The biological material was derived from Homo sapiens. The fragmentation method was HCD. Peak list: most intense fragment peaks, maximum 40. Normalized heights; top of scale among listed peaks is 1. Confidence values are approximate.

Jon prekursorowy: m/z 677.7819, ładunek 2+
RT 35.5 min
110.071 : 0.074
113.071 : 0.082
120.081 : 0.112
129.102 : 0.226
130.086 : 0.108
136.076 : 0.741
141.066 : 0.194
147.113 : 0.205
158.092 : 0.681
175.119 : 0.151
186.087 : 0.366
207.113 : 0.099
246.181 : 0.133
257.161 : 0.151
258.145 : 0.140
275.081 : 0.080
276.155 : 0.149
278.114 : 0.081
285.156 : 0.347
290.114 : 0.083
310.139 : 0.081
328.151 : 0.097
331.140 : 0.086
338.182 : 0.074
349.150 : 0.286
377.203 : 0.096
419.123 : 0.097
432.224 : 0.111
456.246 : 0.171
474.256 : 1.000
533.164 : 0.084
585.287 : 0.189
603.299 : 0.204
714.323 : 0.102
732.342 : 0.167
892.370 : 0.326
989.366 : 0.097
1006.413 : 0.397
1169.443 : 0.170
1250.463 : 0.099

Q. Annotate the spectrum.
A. y1 at 147.113; y2 at 276.155; y3 at 377.203; y4 at 474.256; y5 at 603.299; y6 at 732.342; y7 at 892.370; y8 at 1006.413; b2 at 186.087; b3 at 349.150; y1-H2O at 129.102; y1-NH3 at 130.086; y2-H2O at 258.145; y4-H2O at 456.246; y5-H2O at 585.287; y6-H2O at 714.323; b3-H2O at 331.140; a2 at 158.092; internal NC[+57.0215] at 275.081; internal YN at 278.114; internal EPT-H2O at 310.139; internal EPT at 328.151; internal C[+57.0215]EE at 419.123; internal NC[+57.0215]EE at 533.164; imm Y at 136.076

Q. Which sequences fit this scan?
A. NAYNC[+57.0215]EEPTEK (prob. 99%)

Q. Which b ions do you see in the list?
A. b2 and b3.

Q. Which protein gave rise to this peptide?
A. Peroxiredoxin-6 (PRDX6, P30041), residues 87 to 97.

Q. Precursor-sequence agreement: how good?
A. The calculated m/z is 677.7826, so the error is -1.1 ppm.

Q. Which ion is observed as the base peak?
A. At m/z 474.256: y4, corresponding to the last 4 residues (PTEK), charge 1+.